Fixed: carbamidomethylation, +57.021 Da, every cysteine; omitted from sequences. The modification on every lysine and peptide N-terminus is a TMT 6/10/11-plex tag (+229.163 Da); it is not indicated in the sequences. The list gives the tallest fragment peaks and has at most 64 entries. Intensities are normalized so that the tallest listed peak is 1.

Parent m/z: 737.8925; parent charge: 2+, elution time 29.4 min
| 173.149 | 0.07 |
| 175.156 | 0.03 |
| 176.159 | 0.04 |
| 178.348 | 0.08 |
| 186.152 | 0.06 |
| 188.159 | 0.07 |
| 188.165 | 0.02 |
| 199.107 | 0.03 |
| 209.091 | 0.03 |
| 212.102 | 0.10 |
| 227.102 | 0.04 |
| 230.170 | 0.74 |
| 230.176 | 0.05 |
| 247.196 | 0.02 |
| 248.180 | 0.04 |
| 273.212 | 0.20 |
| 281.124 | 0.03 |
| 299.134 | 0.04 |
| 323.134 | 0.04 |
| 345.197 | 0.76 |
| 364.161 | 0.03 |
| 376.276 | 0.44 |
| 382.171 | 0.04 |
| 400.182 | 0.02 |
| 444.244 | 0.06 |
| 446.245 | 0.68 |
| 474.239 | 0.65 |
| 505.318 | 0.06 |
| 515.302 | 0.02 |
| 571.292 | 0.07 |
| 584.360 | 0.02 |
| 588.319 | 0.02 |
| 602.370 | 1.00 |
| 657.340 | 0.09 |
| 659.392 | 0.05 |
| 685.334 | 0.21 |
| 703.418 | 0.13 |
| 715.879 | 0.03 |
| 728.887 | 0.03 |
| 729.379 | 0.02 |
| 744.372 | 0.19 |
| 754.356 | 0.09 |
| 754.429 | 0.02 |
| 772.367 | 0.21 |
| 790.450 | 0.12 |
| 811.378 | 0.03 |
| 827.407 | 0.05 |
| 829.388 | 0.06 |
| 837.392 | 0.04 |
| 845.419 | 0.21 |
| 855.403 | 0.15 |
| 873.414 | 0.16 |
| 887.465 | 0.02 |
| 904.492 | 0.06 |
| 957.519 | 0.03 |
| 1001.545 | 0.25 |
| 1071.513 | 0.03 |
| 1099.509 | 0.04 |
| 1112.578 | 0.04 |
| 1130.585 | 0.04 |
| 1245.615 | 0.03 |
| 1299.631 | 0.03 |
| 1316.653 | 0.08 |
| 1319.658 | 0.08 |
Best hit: DEPNSTPEK
Confidence in the match: very strong, 99%
Molecular formula: C57[13C]8H105N13[15N]2O23 | Precursor error: -0.8 ppm | Bonds covered: 8 of 8 | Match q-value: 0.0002 | Species: Homo sapiens | Stretches of unproven order: none
Fragment annotation:
199.107	int TP
209.091	int EP-H2O
212.102	int PN
227.102	int EP
230.170	whole tag
281.124	int PNS-H2O
299.134	int PNS
345.197	b1
376.276	y1
400.182	int PNST
446.245	a2
474.239	b2
505.318	y2
571.292	b3
584.360	y3-H2O
602.370	y3
657.340	a4
685.334	b4
703.418	y4
728.887	precursor-H2O 2+
729.379	precursor-NH3 2+
744.372	a5
754.356	b5-H2O
772.367	b5
790.450	y5
845.419	a6
855.403	b6-H2O
873.414	b6
887.465	y6-NH3
904.492	y6
1001.545	y7
1071.513	a8
1099.509	b8
1112.578	y8-H2O
1130.585	y8

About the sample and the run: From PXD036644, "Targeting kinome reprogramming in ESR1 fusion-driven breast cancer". Species in the dataset: Homo sapiens and Mus musculus. Recorded for this sample: material: patient-derived xenograft tumor; clinical group: ER-positive breast cancer; fraction: 05. Protease used: trypsin. Spectra were acquired by HCD fragmentation; the instrument was LTQ Orbitrap.